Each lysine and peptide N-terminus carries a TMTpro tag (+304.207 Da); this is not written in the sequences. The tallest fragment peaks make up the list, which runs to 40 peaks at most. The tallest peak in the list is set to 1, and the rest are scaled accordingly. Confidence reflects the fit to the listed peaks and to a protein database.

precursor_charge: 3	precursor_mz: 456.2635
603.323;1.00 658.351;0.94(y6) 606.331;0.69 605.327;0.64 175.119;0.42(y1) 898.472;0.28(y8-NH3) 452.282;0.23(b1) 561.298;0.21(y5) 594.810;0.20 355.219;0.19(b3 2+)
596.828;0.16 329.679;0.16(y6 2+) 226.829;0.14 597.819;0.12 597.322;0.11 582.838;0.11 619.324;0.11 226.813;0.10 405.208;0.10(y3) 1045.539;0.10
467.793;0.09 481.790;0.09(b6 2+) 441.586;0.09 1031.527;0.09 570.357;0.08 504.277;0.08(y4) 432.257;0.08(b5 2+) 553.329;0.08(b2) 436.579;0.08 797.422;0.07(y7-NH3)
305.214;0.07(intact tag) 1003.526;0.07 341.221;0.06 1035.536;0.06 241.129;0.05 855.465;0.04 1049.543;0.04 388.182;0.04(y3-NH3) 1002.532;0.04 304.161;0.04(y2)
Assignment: FTRPGVTER (secure)
Elemental formula: C54[13C]7H100N16[15N]2O17 | Intensity explained: 42% | Bond coverage: 8 of 8 | Protein match: Xaa-Pro aminopeptidase (pepP, Q6MR92) | Protein positions: 202-210 | Taxon: Bdellovibrio bacteriovorus | Neutral mass: 1365.769 Da | Stretches of unproven order: none

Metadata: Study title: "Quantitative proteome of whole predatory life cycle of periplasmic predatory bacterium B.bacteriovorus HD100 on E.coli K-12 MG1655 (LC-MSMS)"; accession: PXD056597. The sample was obtained from Bdellovibrio bacteriovorus HD100. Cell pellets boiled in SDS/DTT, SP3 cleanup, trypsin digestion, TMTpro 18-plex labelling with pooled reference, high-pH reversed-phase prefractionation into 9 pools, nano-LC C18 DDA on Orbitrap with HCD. Digested with trypsin. The spectra were recorded on Orbitrap Fusion Lumos.